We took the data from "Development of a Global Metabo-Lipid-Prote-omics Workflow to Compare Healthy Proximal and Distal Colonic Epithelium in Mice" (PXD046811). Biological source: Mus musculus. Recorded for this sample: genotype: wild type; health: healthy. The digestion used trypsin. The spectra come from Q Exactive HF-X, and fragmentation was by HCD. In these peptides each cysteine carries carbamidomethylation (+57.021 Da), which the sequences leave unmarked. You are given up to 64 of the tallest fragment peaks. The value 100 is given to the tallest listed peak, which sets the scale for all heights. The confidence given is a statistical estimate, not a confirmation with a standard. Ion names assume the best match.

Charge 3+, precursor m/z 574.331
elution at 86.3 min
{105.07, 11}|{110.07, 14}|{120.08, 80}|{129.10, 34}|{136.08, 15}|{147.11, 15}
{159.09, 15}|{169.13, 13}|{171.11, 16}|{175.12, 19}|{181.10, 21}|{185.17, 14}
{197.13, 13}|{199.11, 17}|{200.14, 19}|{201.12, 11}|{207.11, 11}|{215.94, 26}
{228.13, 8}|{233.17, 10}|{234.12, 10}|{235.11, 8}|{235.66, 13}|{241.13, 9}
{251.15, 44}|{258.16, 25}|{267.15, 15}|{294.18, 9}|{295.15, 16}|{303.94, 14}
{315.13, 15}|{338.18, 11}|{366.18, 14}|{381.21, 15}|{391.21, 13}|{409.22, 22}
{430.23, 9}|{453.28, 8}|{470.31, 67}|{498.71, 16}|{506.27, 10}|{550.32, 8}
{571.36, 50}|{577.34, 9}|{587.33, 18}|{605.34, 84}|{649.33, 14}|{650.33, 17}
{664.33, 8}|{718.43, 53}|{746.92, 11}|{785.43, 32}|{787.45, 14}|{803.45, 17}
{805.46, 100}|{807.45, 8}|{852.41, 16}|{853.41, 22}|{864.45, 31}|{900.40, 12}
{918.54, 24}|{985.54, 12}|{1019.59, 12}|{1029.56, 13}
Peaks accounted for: 175.12 y1 +R | 470.31 y4 +PVV | 235.66 y4^2 | 571.36 y5 +T | 718.43 y6 +F | 805.46 y7 +S | 918.54 y8 +L | 1019.59 y9 +T | 251.15 b2 +LH | 338.18 b3 +S | 409.22 b4 +A | 506.27 b5 +P | 605.34 b6 +V | 803.45 b8 +PT | 453.28 y4-17 | 787.45 y7-18 | 391.21 b4-18 | 587.33 b6-18 | 785.43 b8-18 | 985.54 b10-18 | 577.34 a6 | 169.13 internal-PV-28 | 171.11 internal-PT-28 | 181.10 internal-PT-18 | 197.13 internal-PV | 199.11 internal-PT | 201.12 internal-LS | 207.11 internal-SF-28 | 235.11 internal-SF | 294.18 internal-PVP | 110.07 immonium H | 120.08 immonium F
Candidate: LHSAPVPTLSFTPVVR
Assignment confidence: 99%
Other candidates: nothing close
Modifications: none; Molecular formula: C80H129N21O21; Calculated monoisotopic mass: 1719.9672 Da; Intensity explained: 64%; Cleavages seen: 12 of 15; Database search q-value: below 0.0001; Neutral mass: 1719.971 Da; Residues the ladder does not order: L1-H2, P13-V15